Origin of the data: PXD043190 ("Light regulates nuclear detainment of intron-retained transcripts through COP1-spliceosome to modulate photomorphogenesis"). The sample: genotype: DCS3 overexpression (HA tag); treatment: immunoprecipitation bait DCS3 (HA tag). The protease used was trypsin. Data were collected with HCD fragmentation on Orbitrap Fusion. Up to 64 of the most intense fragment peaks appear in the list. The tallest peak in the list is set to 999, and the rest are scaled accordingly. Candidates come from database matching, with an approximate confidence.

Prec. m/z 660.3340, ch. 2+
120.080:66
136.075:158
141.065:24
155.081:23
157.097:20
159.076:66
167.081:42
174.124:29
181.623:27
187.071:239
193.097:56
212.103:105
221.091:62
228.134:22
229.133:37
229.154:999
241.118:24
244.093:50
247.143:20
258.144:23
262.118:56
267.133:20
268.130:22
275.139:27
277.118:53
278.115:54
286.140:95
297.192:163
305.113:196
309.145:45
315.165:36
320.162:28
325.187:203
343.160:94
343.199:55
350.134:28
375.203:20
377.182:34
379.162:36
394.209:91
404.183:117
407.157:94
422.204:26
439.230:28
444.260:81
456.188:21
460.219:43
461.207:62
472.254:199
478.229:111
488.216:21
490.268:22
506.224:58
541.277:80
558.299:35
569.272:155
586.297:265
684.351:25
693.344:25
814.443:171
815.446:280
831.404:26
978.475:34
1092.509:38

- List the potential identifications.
  GEVGYPGGIFNPL
Certainty: almost certain

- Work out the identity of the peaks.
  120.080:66 immonium F
136.075:158 immonium Y
141.065:24 ?
155.081:23 ?
157.097:20 ?
159.076:66 a2
167.081:42 ?
174.124:29 ?
181.623:27 ?
187.071:239 b2
193.097:56 ?
212.103:105 internal-PGG
221.091:62 ?
228.134:22 internal-GGI
229.133:37 ?
229.154:999 y2
241.118:24 ?
244.093:50 ?
247.143:20 ?
258.144:23 a3
262.118:56 ?
267.133:20 ?
268.130:22 b3-H2O
275.139:27 ?
277.118:53 ?
278.115:54 ?
286.140:95 b3
297.192:163 ?
305.113:196 ?
309.145:45 ?
315.165:36 a4
320.162:28 internal-VGY
325.187:203 y3-H2O
343.160:94 b4
343.199:55 y3
350.134:28 ?
375.203:20 internal-IFN
377.182:34 ?
379.162:36 ?
394.209:91 ?
404.183:117 ?
407.157:94 ?
422.204:26 ?
439.230:28 ?
444.260:81 ?
456.188:21 ?
460.219:43 ?
461.207:62 ?
472.254:199 y4-H2O
478.229:111 a5
488.216:21 b5-H2O
490.268:22 y4
506.224:58 b5
541.277:80 ?
558.299:35 ?
569.272:155 ?
586.297:265 internal-PGGIFN
684.351:25 ?
693.344:25 ?
814.443:171 y8
815.446:280 ?
831.404:26 ?
978.475:34 ?
1092.509:38 ?

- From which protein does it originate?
  Chlorophyll a-b binding protein 4, chloroplastic (LHCA4, P27521), residues 181 to 193; it is shared, with other genes numbering 1.

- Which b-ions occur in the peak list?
  b2, b3, b4 and b5.

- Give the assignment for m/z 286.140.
  m/z 286.140 represents b3, namely the first 3 residues (GEV), charge 1+.